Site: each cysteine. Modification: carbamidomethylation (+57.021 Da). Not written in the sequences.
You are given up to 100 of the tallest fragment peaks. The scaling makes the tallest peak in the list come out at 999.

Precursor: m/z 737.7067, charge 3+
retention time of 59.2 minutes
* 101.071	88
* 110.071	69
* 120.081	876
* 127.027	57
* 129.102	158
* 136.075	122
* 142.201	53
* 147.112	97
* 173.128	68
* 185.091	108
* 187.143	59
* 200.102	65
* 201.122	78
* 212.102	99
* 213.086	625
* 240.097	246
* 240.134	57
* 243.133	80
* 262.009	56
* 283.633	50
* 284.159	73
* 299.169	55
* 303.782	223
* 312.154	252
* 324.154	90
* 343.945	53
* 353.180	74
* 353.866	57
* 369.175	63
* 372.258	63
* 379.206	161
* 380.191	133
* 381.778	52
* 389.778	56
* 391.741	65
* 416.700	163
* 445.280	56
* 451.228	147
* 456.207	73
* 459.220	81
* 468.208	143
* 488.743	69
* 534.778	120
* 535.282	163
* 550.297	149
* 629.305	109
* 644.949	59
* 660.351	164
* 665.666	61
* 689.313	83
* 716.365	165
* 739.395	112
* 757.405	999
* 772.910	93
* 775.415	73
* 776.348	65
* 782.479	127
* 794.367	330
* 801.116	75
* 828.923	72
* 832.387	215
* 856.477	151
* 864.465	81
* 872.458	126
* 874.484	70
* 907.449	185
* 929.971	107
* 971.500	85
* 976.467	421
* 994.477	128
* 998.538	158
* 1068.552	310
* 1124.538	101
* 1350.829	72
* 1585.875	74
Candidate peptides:
1. [Gln->pyro-Glu]-QQLDAQLTENNVVKEELEK (almost certain)
Mods: cyclisation to pyroglutamate on the N-terminus
Formula: C94H155N25O36
Calculated monoisotopic mass: 2210.1067 Da
Matched intensity: 27%
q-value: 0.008
Order taken from the database: Q1-Q2, A5-Q6, T8-V12, K14-E18
Identified fragments: 147.112 -> y_1, 775.415 -> y_6, 874.484 -> y_7, 716.365 -> y_12++, 772.910 -> y_13++, 872.458 -> y_15++, 929.971 -> y_16++, 240.097 -> b_2, 353.180 -> b_3, 468.208 -> b_4, 129.102 -> y_1-H2O, 757.405 -> y_6-H2O, 379.206 -> y_6-H2O++, 856.477 -> y_7-H2O, 212.102 -> a_2, 101.071 -> immonium Q

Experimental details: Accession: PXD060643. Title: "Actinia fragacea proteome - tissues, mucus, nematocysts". This sample is of Actinia fragacea origin. Sample conditions: extract: SDT buffer protein extract, trypsin digest. Proteins were proteolysed with trypsin. Fragmentation: HCD; instrument: Q Exactive HF.